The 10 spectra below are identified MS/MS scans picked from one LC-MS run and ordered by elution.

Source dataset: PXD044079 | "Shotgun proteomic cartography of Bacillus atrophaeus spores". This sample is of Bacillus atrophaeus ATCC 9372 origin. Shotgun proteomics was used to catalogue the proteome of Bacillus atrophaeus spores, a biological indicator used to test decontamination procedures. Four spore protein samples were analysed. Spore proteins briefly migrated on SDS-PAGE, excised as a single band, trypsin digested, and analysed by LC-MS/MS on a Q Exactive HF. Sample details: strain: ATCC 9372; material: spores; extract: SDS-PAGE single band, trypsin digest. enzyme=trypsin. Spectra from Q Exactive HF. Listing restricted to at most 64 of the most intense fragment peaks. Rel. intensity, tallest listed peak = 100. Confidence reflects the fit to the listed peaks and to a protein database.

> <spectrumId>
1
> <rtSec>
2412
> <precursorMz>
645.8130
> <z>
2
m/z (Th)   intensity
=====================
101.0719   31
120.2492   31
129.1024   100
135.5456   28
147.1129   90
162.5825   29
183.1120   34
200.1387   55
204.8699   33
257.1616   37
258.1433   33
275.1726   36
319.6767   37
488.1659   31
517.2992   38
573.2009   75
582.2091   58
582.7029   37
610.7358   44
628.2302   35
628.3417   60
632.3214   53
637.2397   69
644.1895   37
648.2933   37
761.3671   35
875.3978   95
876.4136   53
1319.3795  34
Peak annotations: imm. Q (101.07), y1-H2O (129.10), y1 (147.11), y2-H2O (257.16), y2-NH3 (258.14), y2 (275.17), y5 (648.29)
ID: AMQALQPEM(+15.99)QK
ID confidence: high, 85%
PTMs: oxidation on M9 | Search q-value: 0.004 | Species: Bacillus atrophaeus

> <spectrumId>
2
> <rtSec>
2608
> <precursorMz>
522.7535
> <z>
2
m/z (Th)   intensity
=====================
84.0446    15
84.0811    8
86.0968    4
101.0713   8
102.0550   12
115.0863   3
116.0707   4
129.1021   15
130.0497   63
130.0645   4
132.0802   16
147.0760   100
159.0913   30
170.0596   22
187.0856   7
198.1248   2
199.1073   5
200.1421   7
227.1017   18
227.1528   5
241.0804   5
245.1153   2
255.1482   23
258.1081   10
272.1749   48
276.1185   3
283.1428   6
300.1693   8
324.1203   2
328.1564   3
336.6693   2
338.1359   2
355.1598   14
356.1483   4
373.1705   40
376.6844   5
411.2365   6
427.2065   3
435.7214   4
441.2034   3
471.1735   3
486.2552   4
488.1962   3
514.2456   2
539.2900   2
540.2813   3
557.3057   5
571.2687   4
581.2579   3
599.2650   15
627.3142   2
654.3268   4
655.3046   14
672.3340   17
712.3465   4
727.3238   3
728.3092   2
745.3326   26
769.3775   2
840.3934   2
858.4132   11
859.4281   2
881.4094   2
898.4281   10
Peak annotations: imm. E-H2O (84.04), imm. K-NH3 (84.08), imm. L/I (86.10), imm. Q (101.07), imm. E (102.06), y1-NH3 (130.05), y1 (147.08), imm. W (159.09), internal PE-CO (199.11), internal PE (227.10), y2-H2O (258.11), a2 (272.17), y2 (276.12), b2 (300.17), b5-NH3++ (328.16), b5++ (336.67), y3-H2O (355.16), y3 (373.17), b6-NH3++ (376.68), b3-NH3 (411.24), b7-NH3++ (441.20), y4-NH3 (471.17), internal IKED (486.26), y4 (488.20), b4-H2O (539.29), b4-NH3 (540.28), b4 (557.31), b5-H2O (654.33), b5-NH3 (655.30), b5 (672.33), y6-H2O (727.32), y6-NH3 (728.31), y6 (745.33), b6 (769.38), y7 (858.41), b7 (898.43)
ID: WIKEDPEQ
ID confidence: very high, 99%
PTMs: none | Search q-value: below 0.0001 | Species: Bacillus atrophaeus

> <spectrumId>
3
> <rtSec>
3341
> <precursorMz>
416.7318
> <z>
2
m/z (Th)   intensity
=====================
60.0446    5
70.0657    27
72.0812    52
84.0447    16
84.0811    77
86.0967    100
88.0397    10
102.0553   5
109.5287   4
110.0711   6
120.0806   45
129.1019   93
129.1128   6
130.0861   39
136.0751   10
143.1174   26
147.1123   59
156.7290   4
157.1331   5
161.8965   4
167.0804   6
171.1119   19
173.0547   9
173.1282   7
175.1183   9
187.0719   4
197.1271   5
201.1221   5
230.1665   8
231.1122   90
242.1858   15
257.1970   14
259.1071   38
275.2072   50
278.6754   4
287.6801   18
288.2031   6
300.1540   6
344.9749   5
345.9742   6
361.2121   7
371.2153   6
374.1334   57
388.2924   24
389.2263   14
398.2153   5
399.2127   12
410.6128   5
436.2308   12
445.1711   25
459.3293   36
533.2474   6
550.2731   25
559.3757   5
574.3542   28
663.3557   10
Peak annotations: a1 (84.04), imm. K-NH3 (84.08), imm. L/I (86.10), imm. D (88.04), imm. F (120.08), y1-H2O (129.10), y1-NH3 (130.09), y1 (147.11), internal DA (187.07), y4++ (230.17), a2 (231.11), internal IK (242.19), y2-H2O (257.20), b2 (259.11), y2 (275.21), y5-H2O++ (278.68), y5++ (287.68), internal DAI (300.15), y6++ (361.21), b3 (374.13), y3 (388.29), b4 (445.17), y4 (459.33), y5 (574.35)
ID: (-17.03)-QFDAIKK
ID confidence: very high, 99%
PTMs: cyclisation to pyroglutamate on the N-terminus | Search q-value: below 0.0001 | Species: Bacillus atrophaeus

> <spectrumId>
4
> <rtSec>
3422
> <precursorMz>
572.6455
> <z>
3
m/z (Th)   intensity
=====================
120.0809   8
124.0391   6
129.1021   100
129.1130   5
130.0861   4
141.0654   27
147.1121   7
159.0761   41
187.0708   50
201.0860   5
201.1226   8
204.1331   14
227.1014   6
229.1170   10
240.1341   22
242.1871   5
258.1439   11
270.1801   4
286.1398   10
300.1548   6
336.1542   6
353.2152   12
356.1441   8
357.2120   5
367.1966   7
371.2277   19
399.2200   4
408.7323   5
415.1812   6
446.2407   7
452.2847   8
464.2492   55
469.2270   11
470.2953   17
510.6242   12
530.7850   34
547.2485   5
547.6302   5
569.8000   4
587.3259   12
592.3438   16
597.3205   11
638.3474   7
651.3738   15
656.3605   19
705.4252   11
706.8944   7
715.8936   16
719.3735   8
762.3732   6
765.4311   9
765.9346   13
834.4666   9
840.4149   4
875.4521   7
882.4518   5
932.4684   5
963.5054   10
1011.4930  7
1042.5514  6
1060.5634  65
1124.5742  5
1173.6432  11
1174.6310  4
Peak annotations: y1-H2O (129.10), y1-NH3 (130.09), y1 (147.11), a2 (159.08), b2 (187.07), internal EV-CO (201.12), y2 (204.13), internal PE (227.10), internal EV (229.12), internal KL (242.19), a3 (258.14), b3 (286.14), y6++ (353.22), internal PEE (356.14), internal VEK (357.21), y3 (367.20), internal EKL (371.23), y7-H2O++ (408.73), b4 (415.18), y4-H2O (446.24), y4 (464.25), internal LPEE (469.23), internal VEKL (470.30), y13+++ (510.62), y9++ (530.79), y10++ (587.33), y5 (592.34), internal PEEIK (597.32), b6-H2O (638.35), y11++ (651.37), b6 (656.36), y6 (705.43), y12-H2O++ (706.89), y12++ (715.89), y13++ (765.43), y13++ 13C (765.93), y7 (834.47), b8 (882.45), y8 (963.51), b9 (1011.49), y9-H2O (1042.55), y9 (1060.56), b10 (1124.57), y10 (1173.64)
ID: GEVEKLPEEIKPYGK
ID confidence: very high, 99%
PTMs: none | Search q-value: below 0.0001 | Species: Bacillus atrophaeus

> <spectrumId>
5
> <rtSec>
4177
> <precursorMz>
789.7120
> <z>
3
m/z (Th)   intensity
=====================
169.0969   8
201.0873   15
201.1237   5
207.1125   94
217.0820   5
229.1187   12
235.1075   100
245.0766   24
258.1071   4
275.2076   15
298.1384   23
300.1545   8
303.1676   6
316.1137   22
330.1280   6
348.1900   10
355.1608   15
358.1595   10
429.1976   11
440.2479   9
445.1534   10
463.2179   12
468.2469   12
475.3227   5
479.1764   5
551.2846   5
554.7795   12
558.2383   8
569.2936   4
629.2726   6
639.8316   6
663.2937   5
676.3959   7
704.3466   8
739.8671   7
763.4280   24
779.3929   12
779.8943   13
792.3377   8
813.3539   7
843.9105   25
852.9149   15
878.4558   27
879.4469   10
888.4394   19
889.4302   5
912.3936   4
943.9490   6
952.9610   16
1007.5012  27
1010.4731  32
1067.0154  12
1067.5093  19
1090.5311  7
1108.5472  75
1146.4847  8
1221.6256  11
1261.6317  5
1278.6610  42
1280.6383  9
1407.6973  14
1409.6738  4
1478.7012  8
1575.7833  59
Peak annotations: internal PA (169.10), internal EA (201.09), internal TV (201.12), a2 (207.11), internal DE-CO (217.08), internal LD (229.12), b2 (235.11), internal DE (245.08), internal AEG (258.11), y2 (275.21), internal AEP (298.14), internal ALD (300.15), internal DEA (316.11), internal EAE (330.13), b3 (348.19), internal PAEG (355.16), internal LDE (358.16), internal ALDE (429.20), internal DEAE (445.15), b4 (463.22), internal PAEGI (468.25), y4 (475.32), y10++ (554.78), internal PAEGIT (569.29), y12++ (639.83), b6 (663.29), y6 (676.40), y13++ (704.35), y14++ (739.87), y7 (763.43), y15-H2O++ (779.39), y15-NH3++ (779.89), b7 (792.34), y16-H2O++ (843.91), y16++ (852.91), y8 (878.46), y17++ (888.44), y18-H2O++ (943.95), y18++ (952.96), y9 (1007.50), y19++ (1010.47), y20++ (1067.02), y20++ 13C (1067.51), y10-H2O (1090.53), y10 (1108.55), b11 (1146.48), y11 (1221.63), y12-NH3 (1261.63), y12 (1278.66), y13 (1407.70), y15 (1575.78)
ID: YALDEAEPAEGITEDSSNTVKK
ID confidence: very high, 99%
PTMs: none | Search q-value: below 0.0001 | Species: Bacillus atrophaeus

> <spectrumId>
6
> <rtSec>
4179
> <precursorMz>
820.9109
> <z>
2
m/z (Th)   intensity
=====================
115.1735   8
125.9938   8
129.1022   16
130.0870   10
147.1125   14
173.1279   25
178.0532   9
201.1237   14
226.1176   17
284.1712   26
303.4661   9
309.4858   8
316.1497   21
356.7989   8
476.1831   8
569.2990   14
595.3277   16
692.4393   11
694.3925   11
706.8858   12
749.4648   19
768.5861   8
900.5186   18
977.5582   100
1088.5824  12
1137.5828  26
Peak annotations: y1-H2O (129.10), y1-NH3 (130.09), y1 (147.11), a2 (173.13), b2 (201.12), y2 (284.17), b3 (316.15), y10++ (569.30), internal PMGPVL (595.33), y6 (692.44), y7 (749.46), y9 (977.56), y10 (1137.58)
ID: SLDSTC(+57.02)PMGPVLVHK
ID confidence: very high, 99%
PTMs: carbamidomethylation on C6 | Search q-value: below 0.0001 | Species: Bacillus atrophaeus

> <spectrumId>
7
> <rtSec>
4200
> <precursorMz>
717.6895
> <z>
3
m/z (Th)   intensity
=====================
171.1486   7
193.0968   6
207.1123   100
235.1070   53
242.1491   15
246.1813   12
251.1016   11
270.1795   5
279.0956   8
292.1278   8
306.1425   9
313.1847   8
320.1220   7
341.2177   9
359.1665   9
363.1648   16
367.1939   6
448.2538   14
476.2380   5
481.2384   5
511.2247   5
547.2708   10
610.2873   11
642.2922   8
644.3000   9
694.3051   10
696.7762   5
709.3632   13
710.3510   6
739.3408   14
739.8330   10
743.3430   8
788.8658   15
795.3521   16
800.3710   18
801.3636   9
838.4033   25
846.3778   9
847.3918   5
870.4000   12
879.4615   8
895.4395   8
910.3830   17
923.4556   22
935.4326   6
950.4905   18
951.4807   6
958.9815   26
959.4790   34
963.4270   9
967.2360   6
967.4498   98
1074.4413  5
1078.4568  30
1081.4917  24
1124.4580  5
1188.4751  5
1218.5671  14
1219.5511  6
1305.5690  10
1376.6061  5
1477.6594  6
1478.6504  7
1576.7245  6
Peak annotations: a2 (207.11), b2 (235.11), internal AGI (242.15), internal GIV (270.18), internal YAG (292.13), b3 (306.14), internal AGIV (341.22), b4 (363.16), y3 (367.19), y4 (481.24), y5 (644.30), y13++ (739.34), y14++ (788.87), y15++ (838.40), y7 (870.40), y17++ (923.46), y18++ (958.98), y18++ 13C (959.48), y8 (967.45), y9 (1081.49), y10 (1218.57), y11 (1305.57), y12 (1376.61), y13 (1477.66), y13 13C (1478.65), y14 (1576.72)
ID: AYAGIVVTASHNPPEYNGYK
ID confidence: very high, 99%
PTMs: none | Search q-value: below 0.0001 | Species: Bacillus atrophaeus
Probable co-eluting peptide: SDRPWTGYDYDTM(+15.99)ADDVK/3 at m/z 717.64, with y2 (246.18), b3 (359.17), y5 (547.27), b5 (642.29), y6 (694.31), b6 (743.34), y7 (795.35), y8 (910.38), b8 (963.43), b9 (1078.46)

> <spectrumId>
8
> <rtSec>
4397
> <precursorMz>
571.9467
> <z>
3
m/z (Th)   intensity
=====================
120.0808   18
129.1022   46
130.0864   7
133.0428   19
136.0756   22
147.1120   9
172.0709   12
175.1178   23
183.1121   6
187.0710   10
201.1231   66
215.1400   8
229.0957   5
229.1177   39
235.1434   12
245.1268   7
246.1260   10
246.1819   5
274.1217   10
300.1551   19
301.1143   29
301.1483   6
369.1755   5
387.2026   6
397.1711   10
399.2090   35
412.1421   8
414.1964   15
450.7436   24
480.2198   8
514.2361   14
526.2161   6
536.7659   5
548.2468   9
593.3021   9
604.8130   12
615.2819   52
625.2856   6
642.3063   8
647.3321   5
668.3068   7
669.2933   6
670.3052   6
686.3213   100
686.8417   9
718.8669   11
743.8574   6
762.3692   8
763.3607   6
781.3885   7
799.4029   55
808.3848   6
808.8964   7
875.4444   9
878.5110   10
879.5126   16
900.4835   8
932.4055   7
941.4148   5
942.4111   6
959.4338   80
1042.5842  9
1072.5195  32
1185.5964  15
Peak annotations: imm. C(cam) (133.04), internal NG (172.07), y1 (175.12), internal GE (187.07), a2 (201.12), b2 (229.12), internal LC(+57.02)-CO (246.13), internal LC(+57.02) (274.12), internal GEL (300.16), internal ENG (301.11), internal LLC(+57.02) (387.20), y3 (399.21), internal NGEL (414.20), y8++ (480.22), y4 (514.24), y9++ (536.77), y10++ (593.30), y5 (615.28), b6-NH3 (625.29), b6 (642.31), y6-H2O (668.31), y6-NH3 (669.29), y6 (686.32), y7-H2O (781.39), y7 (799.40), y8-H2O (941.41), y8-NH3 (942.41), y8 (959.43), y9 (1072.52), y10 (1185.60)
ID: VENGELLC(+57.02)IATDSHR
ID confidence: very high, 99%
PTMs: carbamidomethylation on C8 | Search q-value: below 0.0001 | Species: Bacillus atrophaeus

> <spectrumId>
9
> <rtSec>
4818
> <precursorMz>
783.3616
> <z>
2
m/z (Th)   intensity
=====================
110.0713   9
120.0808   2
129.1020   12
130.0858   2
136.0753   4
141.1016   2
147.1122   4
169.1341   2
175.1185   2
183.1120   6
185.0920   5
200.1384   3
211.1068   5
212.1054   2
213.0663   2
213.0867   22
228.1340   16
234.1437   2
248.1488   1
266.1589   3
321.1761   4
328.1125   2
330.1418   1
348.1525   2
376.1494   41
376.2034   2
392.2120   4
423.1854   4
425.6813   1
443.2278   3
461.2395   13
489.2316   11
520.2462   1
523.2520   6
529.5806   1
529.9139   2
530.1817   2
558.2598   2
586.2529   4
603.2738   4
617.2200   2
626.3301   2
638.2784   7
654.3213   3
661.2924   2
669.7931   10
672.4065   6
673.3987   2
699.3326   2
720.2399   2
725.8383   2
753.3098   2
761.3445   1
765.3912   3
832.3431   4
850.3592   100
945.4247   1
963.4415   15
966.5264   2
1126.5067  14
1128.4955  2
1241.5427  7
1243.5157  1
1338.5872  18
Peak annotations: y1-H2O (129.10), y1-NH3 (130.09), imm. Y (136.08), y1 (147.11), internal PD-CO (185.09), a2 (200.14), b2-NH3 (211.11), internal PD (213.09), b2 (228.13), y2 (234.14), y3 (321.18), internal PDD (328.11), internal PDY (376.15), y4 (392.21), b4-NH3 (423.19), y8++ (425.68), internal PDYL (489.23), y5 (523.25), b5-NH3 (586.25), b5 (603.27), internal PDDMAS (617.22), y6 (638.28), y12++ (669.79), b6-NH3 (699.33), y7 (753.31), y8-H2O (832.34), y8 (850.36), y9-H2O (945.42), y9 (963.44), y10 (1126.51), y11 (1241.54), y12 (1338.59)
ID: INPDYLPDDMASSK
ID confidence: very high, 99%
PTMs: none | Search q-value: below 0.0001 | Species: Bacillus atrophaeus

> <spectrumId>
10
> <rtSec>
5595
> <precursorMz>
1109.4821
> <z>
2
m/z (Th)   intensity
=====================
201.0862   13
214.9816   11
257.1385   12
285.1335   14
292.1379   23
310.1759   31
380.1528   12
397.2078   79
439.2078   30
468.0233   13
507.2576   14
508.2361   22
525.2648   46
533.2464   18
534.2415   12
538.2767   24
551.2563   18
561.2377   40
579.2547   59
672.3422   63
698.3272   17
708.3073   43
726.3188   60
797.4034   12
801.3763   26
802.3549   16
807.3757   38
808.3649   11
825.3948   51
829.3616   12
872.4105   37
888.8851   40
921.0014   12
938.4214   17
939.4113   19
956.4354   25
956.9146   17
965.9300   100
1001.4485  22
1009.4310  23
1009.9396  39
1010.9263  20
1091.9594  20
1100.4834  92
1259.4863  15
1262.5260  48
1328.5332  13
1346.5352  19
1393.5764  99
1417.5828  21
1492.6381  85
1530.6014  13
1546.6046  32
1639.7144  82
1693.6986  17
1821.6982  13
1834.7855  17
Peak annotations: b2 (201.09), internal HF-CO (257.14), internal HF (285.13), internal PGH (292.14), y2 (310.18), y3 (397.21), internal PGHF (439.21), y4-H2O (507.26), y4-NH3 (508.24), y4 (525.26), internal PGHFV (538.28), a6 (551.26), b6-H2O (561.24), b6 (579.25), y5 (672.34), a7 (698.33), b7-H2O (708.31), b7 (726.32), y6 (801.38), b8-H2O (807.38), b8 (825.39), y7 (872.41), y14++ (888.89), b9-H2O (938.42), b9 (956.44), y16-H2O++ (956.91), y16++ (965.93), y8 (1001.45), y17++ (1009.43), y17++ 13C (1009.94), parent-H2O++ (1100.48), y10 (1262.53), b12-H2O (1328.53), b12 (1346.54), y11 (1393.58), b13 (1417.58), y12 (1492.64), b14 (1546.60), y13 (1639.71), b15 (1693.70)
ID: EASPGHFVMC(+57.02)TEAEFQSYK
ID confidence: very high, 99%
PTMs: carbamidomethylation on C10 | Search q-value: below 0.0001 | Species: Bacillus atrophaeus